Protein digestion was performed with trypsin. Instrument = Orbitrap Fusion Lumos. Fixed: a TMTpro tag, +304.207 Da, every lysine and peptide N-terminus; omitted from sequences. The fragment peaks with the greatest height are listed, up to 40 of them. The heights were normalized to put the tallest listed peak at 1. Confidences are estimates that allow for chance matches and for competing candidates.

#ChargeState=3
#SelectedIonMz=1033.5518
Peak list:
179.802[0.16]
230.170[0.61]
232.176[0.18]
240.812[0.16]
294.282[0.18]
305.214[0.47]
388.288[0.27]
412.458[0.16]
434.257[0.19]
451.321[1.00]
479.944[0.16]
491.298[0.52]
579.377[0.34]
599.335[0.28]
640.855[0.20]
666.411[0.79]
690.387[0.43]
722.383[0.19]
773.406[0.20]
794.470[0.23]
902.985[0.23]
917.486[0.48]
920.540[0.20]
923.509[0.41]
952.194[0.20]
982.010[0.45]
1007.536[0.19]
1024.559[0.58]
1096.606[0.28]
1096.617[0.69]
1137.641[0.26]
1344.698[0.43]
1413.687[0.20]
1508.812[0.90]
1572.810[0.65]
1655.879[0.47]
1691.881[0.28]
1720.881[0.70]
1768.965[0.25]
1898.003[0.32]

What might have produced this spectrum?
EKDDTM(+15.99)VEFLELTEQSQK, probability 0.99

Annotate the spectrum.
{"305.214": "cleaved tag", "434.257": "b1", "451.321": "y1", "491.298": "b3++", "579.377": "y2", "599.335": "b5++", "666.411": "y3", "690.387": "y9++", "722.383": "b7++", "794.470": "y4", "923.509": "y5", "1007.536": "y6-NH3", "1024.559": "y6", "1096.617": "b4", "1137.641": "y7", "1344.698": "b6", "1508.812": "b8-CH4SO", "1572.810": "b8", "1655.879": "y11", "1768.965": "b10-CH4SO", "1898.003": "b11-CH4SO"}

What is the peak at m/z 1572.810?
Ion b8 is the peak at m/z 1572.810: the first 8 residues (EKDDTMVE), charge 1+.